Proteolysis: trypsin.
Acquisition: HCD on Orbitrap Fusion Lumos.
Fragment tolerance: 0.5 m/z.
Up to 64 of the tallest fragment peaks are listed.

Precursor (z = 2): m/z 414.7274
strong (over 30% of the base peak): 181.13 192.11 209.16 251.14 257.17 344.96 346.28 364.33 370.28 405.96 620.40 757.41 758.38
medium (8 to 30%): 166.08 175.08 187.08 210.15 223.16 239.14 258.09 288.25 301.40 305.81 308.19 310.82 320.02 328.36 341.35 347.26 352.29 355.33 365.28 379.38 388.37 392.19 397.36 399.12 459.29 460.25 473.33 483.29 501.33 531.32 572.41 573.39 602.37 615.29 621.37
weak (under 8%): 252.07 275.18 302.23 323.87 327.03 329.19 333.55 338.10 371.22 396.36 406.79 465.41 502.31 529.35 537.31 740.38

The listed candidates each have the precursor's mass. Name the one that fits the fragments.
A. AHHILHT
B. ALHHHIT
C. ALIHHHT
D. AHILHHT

Choice A, AHHILHT. Matched b and y ions per candidate: 12 for A, 5 for B, 6 for C and 8 for D.

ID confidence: very strong
Peak identities:
m/z 181.13: a2
m/z 209.16: b2
m/z 239.14: y2-H2O
m/z 257.17: y2
m/z 310.82: y5(2+)
m/z 346.28: b3
m/z 352.29: y3-H2O
m/z 370.28: y3
m/z 371.22: y3 13C
m/z 379.38: y6(2+)
m/z 405.96: precursor-H2O(2+)
m/z 459.29: b4
m/z 465.41: y4-H2O
m/z 483.29: y4
m/z 572.41: b5
m/z 573.39: b5 13C
m/z 602.37: y5-H2O
m/z 620.40: y5
m/z 621.37: y5 13C
m/z 757.41: y6
m/z 758.38: y6 13C